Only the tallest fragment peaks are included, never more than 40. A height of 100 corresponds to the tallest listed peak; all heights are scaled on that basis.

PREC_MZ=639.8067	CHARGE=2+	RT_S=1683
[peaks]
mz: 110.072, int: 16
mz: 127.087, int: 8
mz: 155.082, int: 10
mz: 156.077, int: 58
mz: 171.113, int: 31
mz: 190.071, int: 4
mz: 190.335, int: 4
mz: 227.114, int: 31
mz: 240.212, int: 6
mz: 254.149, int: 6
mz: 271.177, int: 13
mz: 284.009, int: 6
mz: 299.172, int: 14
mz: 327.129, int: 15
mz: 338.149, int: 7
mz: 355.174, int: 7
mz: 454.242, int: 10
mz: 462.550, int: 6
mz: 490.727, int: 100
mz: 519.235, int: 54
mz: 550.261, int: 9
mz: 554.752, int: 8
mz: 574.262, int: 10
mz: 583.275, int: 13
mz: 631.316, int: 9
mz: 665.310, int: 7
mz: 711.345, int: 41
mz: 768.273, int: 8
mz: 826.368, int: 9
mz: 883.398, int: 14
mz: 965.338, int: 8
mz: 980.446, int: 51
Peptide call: LGAGPGDAGEVQAH
Probability correct: 99%
Also possible: none close
Chemical formula: C53H83N17O20
Calculated monoisotopic mass: 1277.6000 Da
Matched intensity: 87%
Bonds covered: 10 of 13
Organism: Homo sapiens
Order taken from the database: L1-G2, A8-E10
Marked peaks: y10^2 = 490.727 | y1 = 156.077 | y11^2 = 519.235 | y10 = 980.446 | y7 = 711.345 | y2 = 227.114 | b2 = 171.113 | immonium H = 110.072 | internal GPGD = 327.129 | y9 = 883.398 | b4 = 299.172 | a4 = 271.177 | y4 = 454.242 | internal GP = 155.082 | y13-H2O^2 = 574.262 | b7-H2O = 550.261 | y8 = 826.368 | y12^2 = 554.752 | internal GP-CO = 127.087 | y3-NH3 = 338.149 | y3 = 355.174

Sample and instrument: The material is from Homo sapiens. Which fragmentation method? HCD.